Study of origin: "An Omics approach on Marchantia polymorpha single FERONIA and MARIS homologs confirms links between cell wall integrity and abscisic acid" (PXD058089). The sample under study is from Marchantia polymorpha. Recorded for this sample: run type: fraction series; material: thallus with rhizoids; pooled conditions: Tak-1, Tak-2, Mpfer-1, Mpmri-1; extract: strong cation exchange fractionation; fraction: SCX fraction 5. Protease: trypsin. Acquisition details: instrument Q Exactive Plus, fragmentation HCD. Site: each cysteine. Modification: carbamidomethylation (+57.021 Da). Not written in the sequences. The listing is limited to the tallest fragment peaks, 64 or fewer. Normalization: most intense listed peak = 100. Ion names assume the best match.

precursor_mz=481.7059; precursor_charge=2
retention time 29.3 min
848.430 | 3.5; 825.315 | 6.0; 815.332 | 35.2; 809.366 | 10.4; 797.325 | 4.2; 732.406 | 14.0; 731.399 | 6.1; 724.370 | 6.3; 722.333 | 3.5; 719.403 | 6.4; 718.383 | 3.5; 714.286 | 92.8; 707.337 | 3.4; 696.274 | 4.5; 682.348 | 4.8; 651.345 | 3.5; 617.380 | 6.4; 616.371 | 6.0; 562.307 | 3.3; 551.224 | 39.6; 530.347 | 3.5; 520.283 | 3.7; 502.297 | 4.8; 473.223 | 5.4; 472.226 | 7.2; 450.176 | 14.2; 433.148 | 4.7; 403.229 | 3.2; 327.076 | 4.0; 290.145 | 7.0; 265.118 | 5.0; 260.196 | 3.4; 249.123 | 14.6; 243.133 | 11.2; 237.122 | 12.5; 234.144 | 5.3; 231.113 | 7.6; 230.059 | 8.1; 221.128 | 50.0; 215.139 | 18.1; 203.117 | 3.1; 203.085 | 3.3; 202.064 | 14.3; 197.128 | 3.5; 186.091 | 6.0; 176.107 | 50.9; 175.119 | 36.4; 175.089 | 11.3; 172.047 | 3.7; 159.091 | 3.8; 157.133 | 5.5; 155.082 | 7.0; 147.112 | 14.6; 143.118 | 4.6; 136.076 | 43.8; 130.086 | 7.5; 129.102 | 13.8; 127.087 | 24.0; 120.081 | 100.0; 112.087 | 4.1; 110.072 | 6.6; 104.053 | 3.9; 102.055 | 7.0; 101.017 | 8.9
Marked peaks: 175.12 -> y1, 290.15 -> y2, 450.18 -> y3, 551.22 -> y4, 714.29 -> y5, 815.33 -> y6, 249.12 -> b2, 433.15 -> y3-NH3, 696.27 -> y5-H2O, 797.33 -> y6-H2O, 231.11 -> b2-H2O, 221.13 -> a2, 237.12 -> internal-TY-CO, 265.12 -> internal-TY, 112.09 -> R-NH3 immonium, 120.08 -> F immonium, 136.08 -> Y immonium
Rank 1: FTYTCDR
How sure: 0.99
Theoretical neutral mass: 961.3964 Da
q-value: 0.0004
Measured neutral mass: 961.397 Da
Residues the ladder does not order: none